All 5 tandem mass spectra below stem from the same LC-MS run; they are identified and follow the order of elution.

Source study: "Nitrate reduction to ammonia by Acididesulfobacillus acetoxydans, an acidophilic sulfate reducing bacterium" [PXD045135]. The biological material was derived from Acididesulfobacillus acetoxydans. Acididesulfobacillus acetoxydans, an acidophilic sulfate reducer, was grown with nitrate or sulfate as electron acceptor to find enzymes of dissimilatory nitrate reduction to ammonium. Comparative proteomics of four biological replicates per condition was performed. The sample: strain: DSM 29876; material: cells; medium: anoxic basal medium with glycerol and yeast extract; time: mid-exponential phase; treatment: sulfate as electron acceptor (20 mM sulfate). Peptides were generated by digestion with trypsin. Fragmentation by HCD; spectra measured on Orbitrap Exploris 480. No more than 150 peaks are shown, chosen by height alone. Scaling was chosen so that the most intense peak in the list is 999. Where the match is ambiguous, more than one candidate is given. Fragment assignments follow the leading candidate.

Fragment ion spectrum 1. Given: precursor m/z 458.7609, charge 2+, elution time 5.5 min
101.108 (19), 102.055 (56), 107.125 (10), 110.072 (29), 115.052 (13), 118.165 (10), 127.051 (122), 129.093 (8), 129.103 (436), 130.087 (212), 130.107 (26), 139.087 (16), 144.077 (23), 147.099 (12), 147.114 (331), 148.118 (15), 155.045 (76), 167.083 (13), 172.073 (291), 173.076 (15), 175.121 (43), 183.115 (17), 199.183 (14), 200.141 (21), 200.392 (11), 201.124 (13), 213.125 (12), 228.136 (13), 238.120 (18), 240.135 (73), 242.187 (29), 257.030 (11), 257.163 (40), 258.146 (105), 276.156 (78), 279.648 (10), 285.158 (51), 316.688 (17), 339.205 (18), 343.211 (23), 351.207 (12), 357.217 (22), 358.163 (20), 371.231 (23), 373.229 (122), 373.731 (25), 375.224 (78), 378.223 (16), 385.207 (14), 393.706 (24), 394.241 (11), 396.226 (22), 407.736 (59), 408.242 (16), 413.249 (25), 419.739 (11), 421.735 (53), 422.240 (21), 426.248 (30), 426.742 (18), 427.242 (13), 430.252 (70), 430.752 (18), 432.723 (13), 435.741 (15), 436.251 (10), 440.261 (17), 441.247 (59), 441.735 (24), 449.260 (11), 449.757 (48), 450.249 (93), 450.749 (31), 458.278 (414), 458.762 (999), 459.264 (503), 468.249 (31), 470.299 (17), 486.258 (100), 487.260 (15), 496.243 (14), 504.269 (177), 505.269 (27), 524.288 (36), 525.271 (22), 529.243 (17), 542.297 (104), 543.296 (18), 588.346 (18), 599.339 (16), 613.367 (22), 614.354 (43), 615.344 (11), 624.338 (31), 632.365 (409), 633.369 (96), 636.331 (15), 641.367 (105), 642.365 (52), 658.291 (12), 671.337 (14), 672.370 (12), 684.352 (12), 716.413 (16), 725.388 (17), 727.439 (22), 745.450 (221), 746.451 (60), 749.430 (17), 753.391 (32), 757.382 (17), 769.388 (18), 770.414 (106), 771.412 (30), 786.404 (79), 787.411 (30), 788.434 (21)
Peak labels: 458.762 precursor++, 459.264 precursor++ iso1, 129.103 y1-H2O, 632.365 y5, 147.114 y1, 172.073 b2, 745.450 y6, 130.087 y1-NH3, 504.269 y4, 373.229 y6++, 770.414 b7, 258.146 y2-H2O, 641.367 b6, 542.297 b5, 486.258 y4-H2O, 633.369 y5 iso1, 450.249 precursor-NH3++, 276.156 y2, 375.224 y3, 155.045 b2-NH3, 430.252 y7++, 746.451 y6 iso1, 102.055 imm E, 421.735 y7-NH3++, 642.365 b6 iso1, 285.158 b3, 449.757 precursor-H2O++, 614.354 y5-H2O, 257.163 a3, 524.288 b5-H2O, 753.391 b7-NH3, 450.749 precursor-NH3++ iso1, 624.338 b6-NH3, 771.412 b7 iso1, 242.187 internal-IK, 505.269 y4 iso1, 130.107 y1-H2O iso1, 413.249 b4, 373.731 y6++ iso1, 144.077 a2, 371.231 internal-IKE, 613.367 a6, 525.271 b5-NH3, 357.217 y3-H2O, 727.439 y6-H2O, 396.226 b4-NH3, 422.240 y7-NH3++ iso1, 200.141 internal-NI-CO, 358.163 internal-EVE, 101.108 imm K, 543.296 b5 iso1, 430.752 y7++ iso1, 470.299 internal-IKEV, 316.688 y5++, 487.260 y4-H2O iso1, 148.118 y1 iso1, 173.076 b2 iso1, 228.136 internal-NI, 615.344 y5-NH3
Interpretation: GNIKEVEK
Confidence: 99%
Formula: C39H69N11O14; Calculated monoisotopic mass: 915.5025 Da; Bond coverage: 7 of 7; Precursor neutral mass: 915.507 Da

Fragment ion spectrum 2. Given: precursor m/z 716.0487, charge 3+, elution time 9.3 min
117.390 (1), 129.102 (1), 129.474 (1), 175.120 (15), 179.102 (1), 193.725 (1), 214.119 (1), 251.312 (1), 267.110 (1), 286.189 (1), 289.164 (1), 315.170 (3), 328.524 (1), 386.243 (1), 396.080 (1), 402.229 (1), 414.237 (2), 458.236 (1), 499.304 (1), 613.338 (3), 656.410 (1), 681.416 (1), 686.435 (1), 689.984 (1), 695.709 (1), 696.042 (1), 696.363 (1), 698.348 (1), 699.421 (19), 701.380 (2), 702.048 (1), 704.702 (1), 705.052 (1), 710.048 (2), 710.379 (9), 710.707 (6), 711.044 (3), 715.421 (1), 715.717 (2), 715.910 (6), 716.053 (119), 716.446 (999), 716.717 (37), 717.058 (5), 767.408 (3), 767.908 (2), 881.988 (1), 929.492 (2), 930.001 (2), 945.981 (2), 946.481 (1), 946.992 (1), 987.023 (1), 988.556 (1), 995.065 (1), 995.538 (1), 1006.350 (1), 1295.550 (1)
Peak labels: 716.053 precursor+++, 175.120 y1, 710.379 y13++, 767.408 y14++, 315.170 y6-H2O++, 613.338 b5, 945.981 y17++, 929.492 b16++, 710.048 precursor-H2O+++, 930.001 b16++ iso1, 701.380 y13-H2O++, 767.908 y14++ iso1, 946.481 y17++ iso1, 402.229 y7++, 458.236 b8++, 289.164 y3
Interpretation: VREIDNTSVTVERKTEGGR
Confidence: 90%
Formula: C87H152N30O33; Calculated monoisotopic mass: 2145.1138 Da; Bond coverage: 7 of 18; Precursor neutral mass: 2145.124 Da

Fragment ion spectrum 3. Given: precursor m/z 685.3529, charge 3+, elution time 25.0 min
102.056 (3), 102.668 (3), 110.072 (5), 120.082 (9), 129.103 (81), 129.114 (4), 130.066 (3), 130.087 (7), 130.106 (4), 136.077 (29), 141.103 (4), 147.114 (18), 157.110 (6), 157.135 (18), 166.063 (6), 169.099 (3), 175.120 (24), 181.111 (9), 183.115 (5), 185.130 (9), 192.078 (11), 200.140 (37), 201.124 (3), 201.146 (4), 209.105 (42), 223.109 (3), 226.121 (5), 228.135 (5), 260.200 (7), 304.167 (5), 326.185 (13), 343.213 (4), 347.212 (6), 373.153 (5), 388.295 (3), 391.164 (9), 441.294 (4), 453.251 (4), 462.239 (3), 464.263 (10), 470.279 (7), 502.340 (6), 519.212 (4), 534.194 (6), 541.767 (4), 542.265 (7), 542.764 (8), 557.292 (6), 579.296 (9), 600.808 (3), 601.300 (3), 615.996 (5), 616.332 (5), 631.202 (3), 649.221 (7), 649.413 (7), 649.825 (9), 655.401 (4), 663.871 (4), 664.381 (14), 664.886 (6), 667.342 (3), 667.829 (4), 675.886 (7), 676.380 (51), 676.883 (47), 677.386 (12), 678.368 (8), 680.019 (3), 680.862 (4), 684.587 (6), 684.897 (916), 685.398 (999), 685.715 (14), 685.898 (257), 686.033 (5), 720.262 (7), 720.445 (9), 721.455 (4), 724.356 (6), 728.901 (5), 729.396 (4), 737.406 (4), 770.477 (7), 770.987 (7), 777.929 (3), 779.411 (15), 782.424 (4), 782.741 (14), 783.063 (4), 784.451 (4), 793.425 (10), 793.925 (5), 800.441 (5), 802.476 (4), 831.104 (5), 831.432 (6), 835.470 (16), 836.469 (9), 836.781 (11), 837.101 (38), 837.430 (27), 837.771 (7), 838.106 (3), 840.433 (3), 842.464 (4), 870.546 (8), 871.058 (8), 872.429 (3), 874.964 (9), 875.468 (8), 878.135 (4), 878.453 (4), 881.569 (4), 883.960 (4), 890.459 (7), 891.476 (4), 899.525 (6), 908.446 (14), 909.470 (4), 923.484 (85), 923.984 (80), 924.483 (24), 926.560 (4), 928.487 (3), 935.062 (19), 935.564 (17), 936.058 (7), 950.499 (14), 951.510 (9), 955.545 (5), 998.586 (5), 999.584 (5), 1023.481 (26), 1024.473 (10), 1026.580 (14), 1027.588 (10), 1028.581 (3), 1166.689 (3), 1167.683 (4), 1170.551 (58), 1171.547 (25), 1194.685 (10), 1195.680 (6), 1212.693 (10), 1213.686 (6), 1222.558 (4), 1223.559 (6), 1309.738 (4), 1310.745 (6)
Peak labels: 923.484 y15++, 923.984 y15++ iso1, 209.105 b2, 136.077 imm Y, 924.483 y15++ iso2, 175.120 y1, 664.381 y11++, 1212.693 y10-H2O, 793.425 y13++, 874.964 y14++, 181.111 a2, 875.468 y14++ iso1, 664.886 y11++ iso1, 1213.686 y10-H2O iso1, 157.110 y1-H2O, 1310.745 y11-H2O iso1, 615.996 y15+++, 793.925 y13++ iso1, 110.072 imm H, 728.901 y12++, 616.332 y15+++ iso1, 1309.738 y11-H2O, 655.401 y5, 519.212 internal-PYEE, 441.294 y7++, 881.569 y7, 129.114 imm R, 102.056 imm E
Interpretation: AHPYEEPAYDLIPLRNR
Confidence: 90%
Formula: C93H140N26O27; Calculated monoisotopic mass: 2053.0381 Da; Bond coverage: 8 of 16; Precursor neutral mass: 2053.037 Da
Probably mixed in: AKFDETVDAAFR, 2+, precursor 685.34. Ions: 200.140 b2, 347.212 b3, 462.239 b4, 464.263 y4, 579.296 y5, 779.411 y7, 1023.481 y9, 1170.551 y10

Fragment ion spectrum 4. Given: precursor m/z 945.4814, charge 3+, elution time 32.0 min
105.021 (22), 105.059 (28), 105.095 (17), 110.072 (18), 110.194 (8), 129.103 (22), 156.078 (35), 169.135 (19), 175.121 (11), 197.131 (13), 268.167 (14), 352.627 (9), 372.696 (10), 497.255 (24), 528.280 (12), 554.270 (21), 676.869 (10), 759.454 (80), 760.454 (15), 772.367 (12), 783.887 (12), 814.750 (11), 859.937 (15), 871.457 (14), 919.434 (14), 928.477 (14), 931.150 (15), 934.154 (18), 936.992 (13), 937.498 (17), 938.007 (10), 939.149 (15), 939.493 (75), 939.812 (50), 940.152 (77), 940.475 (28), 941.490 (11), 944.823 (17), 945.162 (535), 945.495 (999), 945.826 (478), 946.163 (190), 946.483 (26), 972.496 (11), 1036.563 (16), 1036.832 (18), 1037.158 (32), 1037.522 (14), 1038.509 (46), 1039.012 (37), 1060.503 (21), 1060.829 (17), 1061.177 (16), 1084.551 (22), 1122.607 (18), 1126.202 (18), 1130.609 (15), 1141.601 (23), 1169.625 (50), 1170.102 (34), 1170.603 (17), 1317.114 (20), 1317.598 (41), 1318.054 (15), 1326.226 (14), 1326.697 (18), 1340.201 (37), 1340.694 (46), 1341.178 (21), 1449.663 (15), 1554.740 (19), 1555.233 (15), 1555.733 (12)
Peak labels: 759.454 b6, 940.152 precursor-NH3+++ iso1, 939.493 precursor-H2O+++, 1169.625 b20++, 939.812 precursor-NH3+++, 1340.694 b23++ iso1, 1038.509 y18++, 1039.012 y18++ iso1, 1340.201 b23++, 156.078 y1, 497.255 y4, 1084.551 b18++, 554.270 y5, 110.072 imm H, 1122.607 b9-NH3, 937.498 y8, 1036.563 y9, 760.454 b6 iso1, 268.167 internal-IGP, 783.887 y14++
Interpretation: VRNYLLPPWESEEGQVNRIGPPFH
Confidence: 90%
Formula: C130H192N36O36; Calculated monoisotopic mass: 2833.4300 Da; Bond coverage: 8 of 23; Precursor neutral mass: 2833.422 Da

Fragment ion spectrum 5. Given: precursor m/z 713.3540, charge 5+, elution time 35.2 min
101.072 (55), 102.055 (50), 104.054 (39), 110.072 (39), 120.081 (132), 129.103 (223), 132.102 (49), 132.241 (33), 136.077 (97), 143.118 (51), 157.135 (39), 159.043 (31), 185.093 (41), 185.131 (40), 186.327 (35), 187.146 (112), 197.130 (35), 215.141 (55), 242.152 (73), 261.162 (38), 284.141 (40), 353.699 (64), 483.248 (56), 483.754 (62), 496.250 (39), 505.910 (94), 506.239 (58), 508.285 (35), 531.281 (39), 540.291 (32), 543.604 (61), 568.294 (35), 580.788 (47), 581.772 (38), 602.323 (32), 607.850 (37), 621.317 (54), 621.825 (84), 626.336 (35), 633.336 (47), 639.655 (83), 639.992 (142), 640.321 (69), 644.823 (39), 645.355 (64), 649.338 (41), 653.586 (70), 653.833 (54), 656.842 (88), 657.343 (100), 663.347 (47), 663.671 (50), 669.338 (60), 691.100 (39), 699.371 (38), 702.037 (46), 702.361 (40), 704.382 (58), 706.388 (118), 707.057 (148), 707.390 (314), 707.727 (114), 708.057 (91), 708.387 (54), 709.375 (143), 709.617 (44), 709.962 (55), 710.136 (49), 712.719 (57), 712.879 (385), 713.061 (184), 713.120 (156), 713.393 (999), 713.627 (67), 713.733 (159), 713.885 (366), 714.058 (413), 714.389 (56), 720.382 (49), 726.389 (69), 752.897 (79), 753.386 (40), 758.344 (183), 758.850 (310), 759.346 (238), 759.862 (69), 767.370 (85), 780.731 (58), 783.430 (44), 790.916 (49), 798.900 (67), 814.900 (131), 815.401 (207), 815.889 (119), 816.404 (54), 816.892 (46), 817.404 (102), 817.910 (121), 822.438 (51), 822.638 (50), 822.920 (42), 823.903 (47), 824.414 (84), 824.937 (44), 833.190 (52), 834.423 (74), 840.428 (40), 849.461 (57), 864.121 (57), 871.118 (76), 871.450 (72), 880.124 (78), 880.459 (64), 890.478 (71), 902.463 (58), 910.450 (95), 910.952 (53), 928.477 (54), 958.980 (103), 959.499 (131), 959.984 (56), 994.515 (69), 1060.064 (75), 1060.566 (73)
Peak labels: 758.850 b14-NH3++, 759.346 b14-NH3++ iso1, 815.401 b15-NH3++, 639.992 y17+++ iso1, 120.081 imm F, 814.900 b15-H2O++, 817.910 y15++ iso1, 958.980 y17++, 817.404 y15++, 136.077 imm Y, 910.450 y16++, 767.370 b14++, 639.655 y17+++, 752.897 y14++, 242.152 y3-H2O, 640.321 y17+++ iso2, 645.355 y6, 101.072 a1, 910.952 y16++ iso1, 102.055 imm E, 132.102 y1, 823.903 b15++, 753.386 y20+++, 110.072 imm H, 104.054 imm M
Interpretation: QTAAYGHFGRTDLDLPWEMTDKAEALKEQAGL
Confidence: 90%
Formula: C157H240N42O51S; Calculated monoisotopic mass: 3561.7198 Da; Bond coverage: 8 of 31; Precursor neutral mass: 3561.734 Da